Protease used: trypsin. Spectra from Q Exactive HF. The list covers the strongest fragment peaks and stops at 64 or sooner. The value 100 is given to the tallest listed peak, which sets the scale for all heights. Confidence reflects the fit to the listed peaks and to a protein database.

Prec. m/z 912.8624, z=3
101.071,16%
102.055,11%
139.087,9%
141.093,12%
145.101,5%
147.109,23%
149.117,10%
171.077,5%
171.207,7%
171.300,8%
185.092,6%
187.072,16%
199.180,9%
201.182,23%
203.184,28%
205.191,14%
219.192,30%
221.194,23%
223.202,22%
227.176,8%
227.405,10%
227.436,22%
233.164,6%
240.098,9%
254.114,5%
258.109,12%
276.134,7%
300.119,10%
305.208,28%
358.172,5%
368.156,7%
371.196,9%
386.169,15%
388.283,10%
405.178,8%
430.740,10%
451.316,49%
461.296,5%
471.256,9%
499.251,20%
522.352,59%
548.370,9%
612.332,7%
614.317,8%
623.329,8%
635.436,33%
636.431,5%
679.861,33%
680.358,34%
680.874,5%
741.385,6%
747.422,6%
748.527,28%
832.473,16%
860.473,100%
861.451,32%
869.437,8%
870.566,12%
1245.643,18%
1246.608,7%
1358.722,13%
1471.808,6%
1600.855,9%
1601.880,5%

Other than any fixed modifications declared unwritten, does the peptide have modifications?
Yes: acetylation on the N-terminus, an iTRAQ 8-plex tag on K5 and an iTRAQ 8-plex tag on K19.

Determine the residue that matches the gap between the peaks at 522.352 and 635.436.
The step is 113.084; leucine or isoleucine (L/I) has residue mass 113.084 and matches it.

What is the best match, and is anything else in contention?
{"(ac)-AGEQK(itraq8)PSSNLLEQFILLAK(itraq8)": 0.99}

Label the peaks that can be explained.
101.071 (imm(Q)); 102.055 (imm(E)); 171.077 (b2); 300.119 (b3); 371.196 (internal-LEQ); 386.169 (internal-PSSN); 405.178 (internal-EQF); 430.740 (b5^2+); 451.316 (y1); 499.251 (internal-PSSNL); 522.352 (y2); 612.332 (internal-PSSNLL); 614.317 (b9-18^2+); 623.329 (b9^2+); 635.436 (y3); 679.861 (b10^2+); 680.358 (b10^2+ isotope); 748.527 (y4); 860.473 (b5); 1245.643 (b9); 1358.722 (b10); 1471.808 (b11); 1600.855 (b12)

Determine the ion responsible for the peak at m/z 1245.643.
Identity of m/z 1245.643: b9 - the first 9 residues (AGEQKPSSN), charge 1+.